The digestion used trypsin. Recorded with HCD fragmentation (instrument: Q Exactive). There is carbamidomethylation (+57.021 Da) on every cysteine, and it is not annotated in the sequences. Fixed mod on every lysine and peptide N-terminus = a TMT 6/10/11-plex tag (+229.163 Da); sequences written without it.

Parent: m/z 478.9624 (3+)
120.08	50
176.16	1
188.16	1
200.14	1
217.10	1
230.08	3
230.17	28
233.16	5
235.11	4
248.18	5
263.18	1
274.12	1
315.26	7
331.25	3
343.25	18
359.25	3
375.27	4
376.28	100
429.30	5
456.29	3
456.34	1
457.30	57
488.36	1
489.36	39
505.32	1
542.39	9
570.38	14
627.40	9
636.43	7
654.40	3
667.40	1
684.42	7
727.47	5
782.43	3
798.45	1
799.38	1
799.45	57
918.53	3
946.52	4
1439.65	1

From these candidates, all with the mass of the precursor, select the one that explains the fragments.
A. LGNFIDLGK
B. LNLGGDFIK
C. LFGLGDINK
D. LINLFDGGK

Select B (LNLGGDFIK). The b and y ion matches total 2 for A, 10 for B, 2 for C and 4 for D.

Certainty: 0.99
Peak labels:
m/z 376.28: y1+
m/z 799.45: b6+
m/z 457.30: b2+
m/z 120.08: F immonium
m/z 489.36: y2+
m/z 230.17: tag ion
m/z 343.25: b1+
m/z 570.38: b3+
m/z 542.39: a3+
m/z 627.40: b4+
m/z 684.42: b5+
m/z 636.43: y3+
m/z 315.26: a1+
m/z 429.30: a2+
m/z 946.52: b7+
m/z 782.43: b6-NH3+
m/z 918.53: a7+
m/z 359.25: y1-NH3+
m/z 230.08: internal GGD
m/z 667.40: b5-NH3+